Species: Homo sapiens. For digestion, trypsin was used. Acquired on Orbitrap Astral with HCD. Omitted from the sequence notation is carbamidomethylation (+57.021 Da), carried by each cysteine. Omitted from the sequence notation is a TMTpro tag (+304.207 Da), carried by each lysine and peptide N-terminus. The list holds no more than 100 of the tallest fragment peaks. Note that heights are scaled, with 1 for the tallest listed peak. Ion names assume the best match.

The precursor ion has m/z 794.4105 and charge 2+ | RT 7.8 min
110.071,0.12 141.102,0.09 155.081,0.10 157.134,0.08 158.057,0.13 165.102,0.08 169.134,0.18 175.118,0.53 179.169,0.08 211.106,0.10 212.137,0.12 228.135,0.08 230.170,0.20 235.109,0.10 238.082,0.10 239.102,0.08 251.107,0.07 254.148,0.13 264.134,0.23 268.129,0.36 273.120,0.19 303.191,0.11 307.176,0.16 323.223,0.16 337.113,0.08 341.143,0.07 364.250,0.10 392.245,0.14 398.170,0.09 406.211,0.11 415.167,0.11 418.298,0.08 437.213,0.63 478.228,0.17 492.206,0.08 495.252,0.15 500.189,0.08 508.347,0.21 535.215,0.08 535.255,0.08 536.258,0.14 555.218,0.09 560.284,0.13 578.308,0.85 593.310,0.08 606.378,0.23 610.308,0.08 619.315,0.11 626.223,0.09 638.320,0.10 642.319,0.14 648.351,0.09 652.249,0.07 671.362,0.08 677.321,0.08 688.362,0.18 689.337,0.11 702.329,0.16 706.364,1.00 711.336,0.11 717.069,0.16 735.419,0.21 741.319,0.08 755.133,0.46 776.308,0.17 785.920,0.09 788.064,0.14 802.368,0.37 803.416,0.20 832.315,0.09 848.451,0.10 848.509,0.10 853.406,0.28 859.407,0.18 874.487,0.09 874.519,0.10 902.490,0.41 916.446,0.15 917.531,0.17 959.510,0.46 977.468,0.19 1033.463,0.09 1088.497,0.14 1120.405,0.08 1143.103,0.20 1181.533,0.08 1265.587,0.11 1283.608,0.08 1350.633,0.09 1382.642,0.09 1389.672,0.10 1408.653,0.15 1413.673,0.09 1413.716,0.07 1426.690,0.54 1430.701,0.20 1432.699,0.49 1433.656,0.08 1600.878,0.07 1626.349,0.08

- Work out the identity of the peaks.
  175.118  y1 +R
437.213  y3 +FD
853.406  y7
392.245  b1 +S
606.378  b3 +LT
735.419  b4 +E
848.509  b5 +I
1413.716  b10
273.120  y2-NH3
535.215  y4-NH3
917.531  b6-H2O
364.250  a1

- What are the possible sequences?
  SLTEISTDFDR - 0.99

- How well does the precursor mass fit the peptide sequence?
  m/z (calc) = 794.4129; error = -3.0 ppm.

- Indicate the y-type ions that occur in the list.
  y1, y3 and y7.

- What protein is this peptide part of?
  Ubiquitin carboxyl-terminal hydrolase CYLD (CYLD, Q9NQC7), residues 387 to 397.

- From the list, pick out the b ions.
  b1, b3, b4, b5 and b10.